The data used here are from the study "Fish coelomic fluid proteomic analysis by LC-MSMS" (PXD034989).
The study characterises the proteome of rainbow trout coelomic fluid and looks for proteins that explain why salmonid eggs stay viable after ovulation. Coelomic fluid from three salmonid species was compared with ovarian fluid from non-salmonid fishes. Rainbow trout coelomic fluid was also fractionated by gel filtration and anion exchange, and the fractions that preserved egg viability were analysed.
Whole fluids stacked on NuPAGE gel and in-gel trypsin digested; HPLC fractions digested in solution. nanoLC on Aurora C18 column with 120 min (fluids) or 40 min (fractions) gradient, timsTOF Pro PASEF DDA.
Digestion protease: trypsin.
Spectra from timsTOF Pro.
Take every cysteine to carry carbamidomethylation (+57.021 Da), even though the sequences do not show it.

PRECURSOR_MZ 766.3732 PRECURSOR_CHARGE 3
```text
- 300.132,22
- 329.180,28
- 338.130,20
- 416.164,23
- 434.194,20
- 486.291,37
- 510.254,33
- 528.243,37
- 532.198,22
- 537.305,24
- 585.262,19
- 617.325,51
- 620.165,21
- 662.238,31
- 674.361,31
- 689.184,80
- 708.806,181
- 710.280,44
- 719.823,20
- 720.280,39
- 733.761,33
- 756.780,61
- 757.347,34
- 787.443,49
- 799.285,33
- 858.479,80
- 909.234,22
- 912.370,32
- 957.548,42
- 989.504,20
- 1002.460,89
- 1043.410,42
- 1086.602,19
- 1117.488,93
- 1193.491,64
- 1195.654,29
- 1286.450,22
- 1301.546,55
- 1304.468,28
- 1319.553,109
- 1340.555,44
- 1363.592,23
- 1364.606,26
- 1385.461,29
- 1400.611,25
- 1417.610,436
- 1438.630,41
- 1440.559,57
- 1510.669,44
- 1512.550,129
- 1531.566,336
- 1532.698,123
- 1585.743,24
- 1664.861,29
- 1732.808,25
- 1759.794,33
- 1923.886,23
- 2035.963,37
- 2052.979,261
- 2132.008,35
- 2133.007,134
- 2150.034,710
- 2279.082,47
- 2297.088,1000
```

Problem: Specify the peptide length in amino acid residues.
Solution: 20 residues in total.

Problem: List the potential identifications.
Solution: FPGDDTSFTDKEVALHYLNK (confidence 0.99)

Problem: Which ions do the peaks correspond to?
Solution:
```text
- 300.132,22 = unassigned
- 329.180,28 = unassigned
- 338.130,20 = unassigned
- 416.164,23 = unassigned
- 434.194,20 = unassigned
- 486.291,37 = unassigned
- 510.254,33 = unassigned
- 528.243,37 = unassigned
- 532.198,22 = b5
- 537.305,24 = y4
- 585.262,19 = unassigned
- 617.325,51 = unassigned
- 620.165,21 = unassigned
- 662.238,31 = unassigned
- 674.361,31 = y5
- 689.184,80 = unassigned
- 708.806,181 = unassigned
- 710.280,44 = unassigned
- 719.823,20 = unassigned
- 720.280,39 = b7
- 733.761,33 = unassigned
- 756.780,61 = unassigned
- 757.347,34 = unassigned
- 787.443,49 = y6
- 799.285,33 = unassigned
- 858.479,80 = y7
- 909.234,22 = unassigned
- 912.370,32 = unassigned
- 957.548,42 = y8
- 989.504,20 = unassigned
- 1002.460,89 = unassigned
- 1043.410,42 = unassigned
- 1086.602,19 = y9
- 1117.488,93 = unassigned
- 1193.491,64 = b11-H2O
- 1195.654,29 = unassigned
- 1286.450,22 = unassigned
- 1301.546,55 = unassigned
- 1304.468,28 = unassigned
- 1319.553,109 = unassigned
- 1340.555,44 = b12
- 1363.592,23 = unassigned
- 1364.606,26 = unassigned
- 1385.461,29 = unassigned
- 1400.611,25 = unassigned
- 1417.610,436 = unassigned
- 1438.630,41 = unassigned
- 1440.559,57 = unassigned
- 1510.669,44 = b14
- 1512.550,129 = unassigned
- 1531.566,336 = unassigned
- 1532.698,123 = unassigned
- 1585.743,24 = unassigned
- 1664.861,29 = y14
- 1732.808,25 = unassigned
- 1759.794,33 = unassigned
- 1923.886,23 = b17
- 2035.963,37 = y18-NH3
- 2052.979,261 = y18
- 2132.008,35 = y19-H2O
- 2133.007,134 = b19-H2O
- 2150.034,710 = y19
- 2279.082,47 = unassigned
- 2297.088,1000 = precursor
```

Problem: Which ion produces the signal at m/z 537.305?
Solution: m/z 537.305 is due to y4, that is, the last 4 residues (YLNK), charge 1+.

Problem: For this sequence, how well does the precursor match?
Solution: m/z calculated: 766.3743. Resulting error: -1.5 ppm.

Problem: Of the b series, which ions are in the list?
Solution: b5, b7, b12, b14 and b17.

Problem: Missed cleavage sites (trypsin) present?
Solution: Missed sites: 1, after K11.